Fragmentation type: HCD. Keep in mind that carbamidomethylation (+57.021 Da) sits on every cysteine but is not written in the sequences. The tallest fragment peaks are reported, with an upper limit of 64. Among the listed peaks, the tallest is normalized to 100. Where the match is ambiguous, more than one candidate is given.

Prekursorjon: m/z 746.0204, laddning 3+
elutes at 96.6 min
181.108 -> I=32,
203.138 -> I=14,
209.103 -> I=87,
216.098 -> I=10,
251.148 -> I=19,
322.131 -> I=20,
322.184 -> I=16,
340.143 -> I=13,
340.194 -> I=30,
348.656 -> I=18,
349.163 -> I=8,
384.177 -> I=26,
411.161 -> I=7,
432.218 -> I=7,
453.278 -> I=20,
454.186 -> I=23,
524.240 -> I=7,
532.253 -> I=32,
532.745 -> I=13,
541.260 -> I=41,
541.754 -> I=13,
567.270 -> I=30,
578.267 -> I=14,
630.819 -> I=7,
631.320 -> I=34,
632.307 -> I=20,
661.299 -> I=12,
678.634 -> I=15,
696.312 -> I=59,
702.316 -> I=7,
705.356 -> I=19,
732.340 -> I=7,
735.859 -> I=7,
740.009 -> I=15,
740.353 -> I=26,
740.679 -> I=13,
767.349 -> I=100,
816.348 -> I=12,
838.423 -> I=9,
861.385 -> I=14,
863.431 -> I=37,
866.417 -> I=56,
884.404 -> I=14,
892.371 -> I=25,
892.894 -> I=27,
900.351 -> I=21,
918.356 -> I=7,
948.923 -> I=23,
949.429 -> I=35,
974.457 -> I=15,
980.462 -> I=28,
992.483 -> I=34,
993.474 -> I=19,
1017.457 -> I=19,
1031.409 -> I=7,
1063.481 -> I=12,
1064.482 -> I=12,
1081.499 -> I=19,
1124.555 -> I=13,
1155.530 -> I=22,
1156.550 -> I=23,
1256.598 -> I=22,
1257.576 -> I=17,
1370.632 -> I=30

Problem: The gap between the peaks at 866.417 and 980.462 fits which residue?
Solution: That is a gap of 114.045, so it matches asparagine (N) (residue mass 114.043).

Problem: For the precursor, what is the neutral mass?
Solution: Neutral mass: 2235.039 Da; formula: (m/z − 1.00728) × 3.

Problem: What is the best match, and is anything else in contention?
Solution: HAMNLEAVNTYEGTHDIHAL
Estimated confidence: almost certain, 99%
Alternatives: none in contention

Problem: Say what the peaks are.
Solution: 203.138 [y2]; 340.194 [y3]; 453.278 [y4]; 705.356 [y6]; 863.431 [y8]; 432.218 [y8²⁺]; 992.483 [y9]; 1155.530 [y10]; 578.267 [y10²⁺]; 1256.598 [y11]; 1370.632 [y12]; 209.103 [b2]; 340.143 [b3]; 454.186 [b4]; 567.270 [b5]; 696.312 [b6]; 348.656 [b6²⁺]; 767.349 [b7]; 384.177 [b7²⁺]; 866.417 [b8]; 980.462 [b9]; 1081.499 [b10]; 541.260 [b10²⁺]; 892.371 [b16²⁺]; 948.923 [b17²⁺]; 1017.457 [b18²⁺]; 322.184 [y3-H2O]; 974.457 [y9-H2O]; 322.131 [b3-H2O]; 1063.481 [b10-H2O]; 1064.482 [b10-NH3]; 532.253 [b10-H2O²⁺]; 532.745 [b10-NH3²⁺]; 181.108 [a2]; 838.423 [a8]; 740.009 [precursor-H2O³⁺]; 740.353 [precursor-NH3³⁺]; 216.098 [int(NT)]; 251.148 [int(IH)]; 411.161 [int(GTHD)]; 949.429 [b17²⁺ M+1]

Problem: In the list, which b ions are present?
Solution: b2, b3, b4, b5, b6, b7, b8, b9, b10, b16, b17 and b18.

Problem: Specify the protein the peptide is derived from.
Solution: Glutaryl-CoA dehydrogenase, mitochondrial (GCDH, Q92947), residues 403 to 422.